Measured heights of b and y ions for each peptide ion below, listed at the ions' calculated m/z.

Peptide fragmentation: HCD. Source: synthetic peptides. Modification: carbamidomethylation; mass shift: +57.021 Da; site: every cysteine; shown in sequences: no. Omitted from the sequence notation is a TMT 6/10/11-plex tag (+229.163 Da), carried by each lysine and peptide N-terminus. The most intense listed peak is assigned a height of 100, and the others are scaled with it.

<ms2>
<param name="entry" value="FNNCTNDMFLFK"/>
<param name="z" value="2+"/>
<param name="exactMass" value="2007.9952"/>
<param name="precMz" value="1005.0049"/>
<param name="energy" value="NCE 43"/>
<productMz>376.28 377.24 491.28 523.34 605.32 636.43 765.36 783.50 866.40 914.54 980.45 1029.56 1095.47 1143.61 1226.51 1244.65 1373.58 1486.67</productMz>
<ab>100.00 77.00 56.01 79.98 40.99 35.01 21.00 18.01 10.00 18.01 11.00 5.00 77.98 3.00 18.01 3.00 10.00 2.00</ab>
<ion>"y1" "b1" "b2" "y2" "b3" "y3" "b4" "y4" "b5" "y5" "b6" "y6" "b7" "y7" "b8" "y8" "b9" "b10"</ion>
</ms2>

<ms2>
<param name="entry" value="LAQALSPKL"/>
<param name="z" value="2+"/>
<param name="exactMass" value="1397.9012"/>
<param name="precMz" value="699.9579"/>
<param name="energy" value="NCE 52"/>
<productMz>132.10 343.25 414.29 429.29 489.36 542.35 586.41 613.39 673.44 726.47 786.53 813.50</productMz>
<ab>2.00 100.00 66.99 4.00 9.00 72.02 25.00 31.01 8.00 7.00 1.00 2.00</ab>
<ion>"y1" "b1" "b2" "y6(2+)" "y2" "b3" "y3" "b4" "y4" "b5" "y5" "b6"</ion>
</ms2>

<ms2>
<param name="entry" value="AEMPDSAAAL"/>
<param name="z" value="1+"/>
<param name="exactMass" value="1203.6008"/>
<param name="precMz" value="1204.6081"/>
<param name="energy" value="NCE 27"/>
<productMz>430.25 561.29 644.33 658.34 773.37 775.37 860.40 931.44 1002.48 1073.51</productMz>
<ab>37.01 100.00 25.00 5.00 85.01 6.00 23.00 54.98 66.99 73.00</ab>
<ion>"b2" "b3" "y7" "b4" "b5" "y8" "b6" "b7" "b8" "b9"</ion>
</ms2>

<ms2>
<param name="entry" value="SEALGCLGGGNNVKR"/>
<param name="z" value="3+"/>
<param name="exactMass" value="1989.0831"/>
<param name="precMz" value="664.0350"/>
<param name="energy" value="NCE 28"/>
<productMz>175.12 266.69 316.23 317.20 373.25 430.27 446.24 458.78 487.29 515.80 517.28 532.38 572.34 630.37 652.36 680.87 687.39 737.41 772.93 837.45 847.42 908.49 960.50 973.57 1017.52 1030.60 1074.55 1131.57 1143.68 1245.61 1303.71 1359.65 1360.73 1458.72 1473.82</productMz>
<ab>96.00 5.00 9.00 33.01 13.00 6.00 83.98 4.00 11.00 26.00 100.00 9.00 22.00 75.00 23.00 37.99 71.00 27.00 36.01 26.00 83.98 58.98 23.00 15.00 17.00 60.99 13.00 8.00 18.99 6.00 7.00 7.00 31.01 4.00 8.00</ab>
<ion>"y1" "y2(2+)" "y3(2+)" "b1" "y4(2+)" "y5(2+)" "b2" "y6(2+)" "y7(2+)" "y8(2+)" "b3" "y2" "y9(2+)" "b4" "y10(2+)" "y11(2+)" "b5" "y12(2+)" "y13(2+)" "y14(2+)" "b6" "b14(2+)" "b7" "y7" "b8" "y8" "b9" "b10" "y9" "b11" "y10" "b12" "y11" "b13" "y12"</ion>
</ms2>

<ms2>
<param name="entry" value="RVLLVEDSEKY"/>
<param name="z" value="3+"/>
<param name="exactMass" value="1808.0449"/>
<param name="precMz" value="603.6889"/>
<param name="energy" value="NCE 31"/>
<productMz>182.08 193.64 243.17 299.72 356.26 386.27 405.79 470.31 527.83 539.34 571.34 635.86 668.38 711.51 755.41 810.58 814.49 870.44 939.62 999.48 1054.65 1098.55 1141.68 1211.64 1270.72 1324.72</productMz>
<ab>5.00 2.00 2.00 4.00 11.00 1.00 15.00 32.01 100.00 33.01 15.00 23.00 17.00 11.00 54.98 8.00 6.00 32.01 6.00 22.00 6.00 7.00 1.00 1.00 2.00 2.00</ab>
<ion>"y1" "b1(2+)" "b2(2+)" "b3(2+)" "b4(2+)" "b1" "b5(2+)" "b6(2+)" "b7(2+)" "y2" "b8(2+)" "b9(2+)" "y3" "b4" "y4" "b5" "b10(2+)" "y5" "b6" "y6" "b7" "y7" "b8" "y8" "b9" "y9"</ion>
</ms2>

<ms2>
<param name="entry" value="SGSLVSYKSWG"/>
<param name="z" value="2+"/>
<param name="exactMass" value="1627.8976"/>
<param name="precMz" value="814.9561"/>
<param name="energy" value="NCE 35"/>
<productMz>317.20 374.22 461.26 574.34 640.88 673.41 684.40 706.41 760.44 777.44 869.47 923.50 956.50 1055.57 1168.66 1312.71</productMz>
<ab>50.98 21.00 81.01 97.02 100.00 97.02 75.98 45.00 49.00 32.01 35.01 11.00 72.02 29.00 12.00 14.00</ab>
<ion>"b1" "b2" "b3" "b4" "b8(2+)" "b5" "b9(2+)" "y4" "b6" "b10(2+)" "y5" "b7" "y6" "y7" "y8" "y10"</ion>
</ms2>

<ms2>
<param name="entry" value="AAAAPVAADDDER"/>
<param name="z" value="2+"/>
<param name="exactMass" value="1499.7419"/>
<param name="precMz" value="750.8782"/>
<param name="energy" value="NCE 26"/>
<productMz>175.12 301.21 304.16 372.24 419.19 443.28 514.32 534.22 649.24 710.44 720.28 781.48 791.32 852.51 967.54 987.44 1058.47 1082.57 1129.51 1197.59 1200.55 1326.64</productMz>
<ab>18.01 17.00 100.00 17.00 22.00 20.00 49.00 31.01 2.00 11.00 3.00 8.00 3.00 6.00 31.01 41.99 14.00 20.00 12.00 71.00 15.00 12.00</ab>
<ion>"y1" "b1" "y2" "b2" "y3" "b3" "b4" "y4" "y5" "b6" "y6" "b7" "y7" "b8" "b9" "y9" "y10" "b10" "y11" "b11" "y12" "b12"</ion>
</ms2>

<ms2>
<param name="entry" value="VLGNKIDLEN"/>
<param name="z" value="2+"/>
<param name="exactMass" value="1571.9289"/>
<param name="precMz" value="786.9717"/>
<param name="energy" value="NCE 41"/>
<productMz>329.24 442.32 485.83 499.34 542.37 599.88 613.39 656.42 720.94 960.56 1131.62 1198.76 1244.70</productMz>
<ab>47.00 18.01 17.00 9.00 6.00 100.00 15.00 7.00 11.00 3.00 9.00 3.00 9.00</ab>
<ion>"b1" "b2" "b5(2+)" "b3" "b6(2+)" "b7(2+)" "b4" "b8(2+)" "b9(2+)" "y6" "y8" "b7" "y9"</ion>
</ms2>